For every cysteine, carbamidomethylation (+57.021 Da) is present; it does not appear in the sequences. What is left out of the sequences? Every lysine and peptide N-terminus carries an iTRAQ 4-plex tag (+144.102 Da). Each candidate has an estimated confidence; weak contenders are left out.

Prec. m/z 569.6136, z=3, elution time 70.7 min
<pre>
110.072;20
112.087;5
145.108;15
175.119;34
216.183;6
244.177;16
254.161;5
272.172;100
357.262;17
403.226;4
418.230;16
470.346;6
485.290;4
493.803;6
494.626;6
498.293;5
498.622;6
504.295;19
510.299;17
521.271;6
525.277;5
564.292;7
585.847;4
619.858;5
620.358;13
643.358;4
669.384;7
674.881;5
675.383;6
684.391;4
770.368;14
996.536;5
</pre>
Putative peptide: VLLHS[Phospho]PGRPSS[Phospho]PR, probable
Formula: C65[13C]3H117N22[15N]O24P2
Error: +0.1 ppm
Bonds covered: 5 of 12
Taxon: Mus musculus
Observed mass: 1705.819 Da
Residues whose order the peaks leave open: H4-S11
Matched peaks: 110.072 imm(H) | 112.087 imm(R-NH3) | 145.108 tag ion | 175.119 y1 | 216.183 a1 | 244.177 b1 | 254.161 y2-H2O | 272.172 y2 | 357.262 b2 | 418.230 y8-H3PO4^2 | 470.346 b3 | 493.803 b8-H3PO4^2 | 525.277 y5-H3PO4 | 585.847 b10-H3PO4^2

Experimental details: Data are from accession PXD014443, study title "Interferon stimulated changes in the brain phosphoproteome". Source organism: Mus musculus. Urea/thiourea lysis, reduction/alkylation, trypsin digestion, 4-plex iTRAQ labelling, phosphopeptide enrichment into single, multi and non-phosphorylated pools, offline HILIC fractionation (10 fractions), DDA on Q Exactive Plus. Sample conditions: material: primary astrocytes; extract: singly phosphorylated peptides; fraction: 2. Proteolysis was carried out with trypsin.